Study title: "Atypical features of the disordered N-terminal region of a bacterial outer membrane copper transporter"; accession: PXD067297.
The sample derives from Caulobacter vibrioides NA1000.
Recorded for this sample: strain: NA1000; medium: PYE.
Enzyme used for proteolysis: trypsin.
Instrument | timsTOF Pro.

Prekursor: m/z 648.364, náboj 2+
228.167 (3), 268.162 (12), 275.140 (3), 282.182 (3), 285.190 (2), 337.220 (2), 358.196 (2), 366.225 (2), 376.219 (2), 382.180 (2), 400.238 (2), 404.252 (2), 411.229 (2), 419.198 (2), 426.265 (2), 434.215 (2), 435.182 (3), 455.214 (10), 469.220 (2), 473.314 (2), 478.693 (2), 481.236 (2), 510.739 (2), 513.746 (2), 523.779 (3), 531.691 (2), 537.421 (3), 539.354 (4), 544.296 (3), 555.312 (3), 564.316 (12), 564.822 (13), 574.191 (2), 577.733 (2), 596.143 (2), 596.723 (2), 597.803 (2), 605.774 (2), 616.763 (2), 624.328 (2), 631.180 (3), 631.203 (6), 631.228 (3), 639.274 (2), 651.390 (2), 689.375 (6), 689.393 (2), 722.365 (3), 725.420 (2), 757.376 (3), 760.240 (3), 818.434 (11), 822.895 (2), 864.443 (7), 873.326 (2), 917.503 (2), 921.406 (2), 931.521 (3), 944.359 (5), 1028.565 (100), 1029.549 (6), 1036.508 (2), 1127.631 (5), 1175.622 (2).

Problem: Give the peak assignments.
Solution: 404.252 [y4] | 689.375 [y7 +DVA] | 818.434 [y8 +E] | 931.521 [y9 +I] | 1028.565 [y10 +P] | 1127.631 [y11 +V] | 564.316 [y11 2+] | 268.162 [b3 +PAV] | 722.365 [b7] | 555.312 [y11-H2O 2+] | 455.214 [internal-PIED] | 564.822 [y11 2+ isotope]

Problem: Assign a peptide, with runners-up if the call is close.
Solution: PAVPIEDVAGTVK, high

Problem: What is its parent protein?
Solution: Aldo/keto reductase family protein (CCNA_03097, A0A0H3CCD3), residues 134 to 146.

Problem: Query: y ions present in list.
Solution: y4, y7, y8, y9, y10 and y11.

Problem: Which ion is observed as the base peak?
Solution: The ion y10 accounts for m/z 1028.565: the last 10 residues (PIEDVAGTVK), charge 1+.

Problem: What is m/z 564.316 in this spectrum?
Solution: m/z 564.316: y11 2+, the last 11 residues (VPIEDVAGTVK), charge 2+.